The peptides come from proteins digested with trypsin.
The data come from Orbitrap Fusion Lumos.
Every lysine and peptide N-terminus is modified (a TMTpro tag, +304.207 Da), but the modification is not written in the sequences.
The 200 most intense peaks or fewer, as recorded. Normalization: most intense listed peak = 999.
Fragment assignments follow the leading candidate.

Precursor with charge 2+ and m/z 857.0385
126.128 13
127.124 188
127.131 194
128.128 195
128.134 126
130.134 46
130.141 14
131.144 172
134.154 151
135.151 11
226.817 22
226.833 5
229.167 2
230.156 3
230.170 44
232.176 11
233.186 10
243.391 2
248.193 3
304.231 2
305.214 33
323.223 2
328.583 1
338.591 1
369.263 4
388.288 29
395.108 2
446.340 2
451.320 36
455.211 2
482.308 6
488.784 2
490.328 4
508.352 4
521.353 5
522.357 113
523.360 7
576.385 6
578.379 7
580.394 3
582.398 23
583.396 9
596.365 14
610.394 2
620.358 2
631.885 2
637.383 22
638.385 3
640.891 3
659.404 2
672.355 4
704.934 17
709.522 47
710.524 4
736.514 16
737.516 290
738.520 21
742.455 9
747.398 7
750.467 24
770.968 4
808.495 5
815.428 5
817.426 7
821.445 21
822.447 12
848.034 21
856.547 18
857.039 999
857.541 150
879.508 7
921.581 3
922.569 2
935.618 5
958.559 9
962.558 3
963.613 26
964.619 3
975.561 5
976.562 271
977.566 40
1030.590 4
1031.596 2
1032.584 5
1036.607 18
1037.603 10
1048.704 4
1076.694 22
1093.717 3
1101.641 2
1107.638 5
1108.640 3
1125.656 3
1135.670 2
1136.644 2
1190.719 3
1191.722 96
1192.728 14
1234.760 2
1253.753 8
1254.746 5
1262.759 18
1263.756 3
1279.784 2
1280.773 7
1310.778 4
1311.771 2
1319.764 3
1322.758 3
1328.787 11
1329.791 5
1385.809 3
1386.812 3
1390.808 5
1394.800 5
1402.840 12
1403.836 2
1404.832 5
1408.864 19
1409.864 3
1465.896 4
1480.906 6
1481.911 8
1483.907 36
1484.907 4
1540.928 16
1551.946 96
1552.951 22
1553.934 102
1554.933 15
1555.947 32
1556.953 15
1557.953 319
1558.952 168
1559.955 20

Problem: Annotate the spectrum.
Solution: tag reporter = 126.128, tag reporter = 127.124, tag reporter = 127.131, tag reporter = 128.128, tag reporter = 128.134, tag reporter = 130.134, tag reporter = 130.141, tag reporter = 131.144, tag reporter = 134.154, tag reporter = 135.151, intact tag = 305.214, y1 = 451.320, internal PELD = 455.211, y6 2+ = 488.784, y2 = 522.357, y2 M+1 = 523.360, b5 2+ = 596.365, y3-NH3 = 620.358, b6 2+ = 631.885, y3 = 637.383, y3 M+1 = 638.385, a1 = 709.522, a1 M+1 = 710.524, b1 = 737.516, b1 M+1 = 738.520, y4 = 750.467, parent-H2O 2+ = 848.034, parent 2+ = 857.039, parent 2+ M+1 = 857.541, y5 = 879.508, a3 = 935.618, y6-H2O = 958.559, b3 = 963.613, b3 M+1 = 964.619, y6 = 976.562, y6 M+1 = 977.566, a4 = 1048.704, b4 = 1076.694, b5 = 1191.722, b5 M+1 = 1192.728, a6 = 1234.760, b6 = 1262.759, b6 M+1 = 1263.756

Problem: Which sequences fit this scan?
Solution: KPELDAK
Est. probability: 0.99
Next best: none in contention

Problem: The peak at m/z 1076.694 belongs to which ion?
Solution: The peak at m/z 1076.694 belongs to b4, i.e. the first 4 residues (KPEL), charge 1+.

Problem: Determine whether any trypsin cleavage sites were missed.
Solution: There are none.

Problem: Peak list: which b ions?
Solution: b1, b3, b4, b5 and b6.